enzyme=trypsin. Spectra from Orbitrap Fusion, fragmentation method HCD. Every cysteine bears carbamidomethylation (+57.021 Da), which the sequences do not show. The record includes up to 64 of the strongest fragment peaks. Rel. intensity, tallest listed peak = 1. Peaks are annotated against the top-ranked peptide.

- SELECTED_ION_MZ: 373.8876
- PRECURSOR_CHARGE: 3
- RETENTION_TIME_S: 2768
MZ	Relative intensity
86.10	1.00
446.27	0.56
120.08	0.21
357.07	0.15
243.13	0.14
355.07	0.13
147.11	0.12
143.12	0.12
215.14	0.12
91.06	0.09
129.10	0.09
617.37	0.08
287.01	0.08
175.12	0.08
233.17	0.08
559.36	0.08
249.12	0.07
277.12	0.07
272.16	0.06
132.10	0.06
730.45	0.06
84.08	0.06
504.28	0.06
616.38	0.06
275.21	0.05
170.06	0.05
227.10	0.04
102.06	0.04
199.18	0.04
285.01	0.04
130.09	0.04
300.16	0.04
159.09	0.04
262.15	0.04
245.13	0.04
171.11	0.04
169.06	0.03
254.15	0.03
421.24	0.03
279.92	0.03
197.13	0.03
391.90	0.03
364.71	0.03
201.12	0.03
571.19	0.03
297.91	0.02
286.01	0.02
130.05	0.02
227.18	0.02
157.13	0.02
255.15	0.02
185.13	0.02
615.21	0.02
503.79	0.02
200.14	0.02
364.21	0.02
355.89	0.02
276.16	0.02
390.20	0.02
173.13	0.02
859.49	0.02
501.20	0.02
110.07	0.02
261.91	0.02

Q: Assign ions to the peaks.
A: 147.11: y1 +K | 275.21: y2 +K | 504.28: y4 +ND | 617.37: y5 +L | 730.45: y6 +I | 859.49: y7 +E | 503.79: y8^2 +F | 390.20: b3 +LFE | 129.10: y1-H2O | 130.09: y1-NH3 | 421.24: y7-H2O^2 | 233.17: a2 | 84.08: imm(K-NH3) | 86.10: imm(L/I) | 102.06: imm(E) | 120.08: imm(F)

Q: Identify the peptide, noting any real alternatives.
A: LFEILNDKK
Posterior probability: 99%

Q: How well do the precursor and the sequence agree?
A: The m/z calculates to 373.8851, so the error is +6.6 ppm.

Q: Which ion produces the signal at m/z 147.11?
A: m/z 147.11: y1, the last residue (K), charge 1+.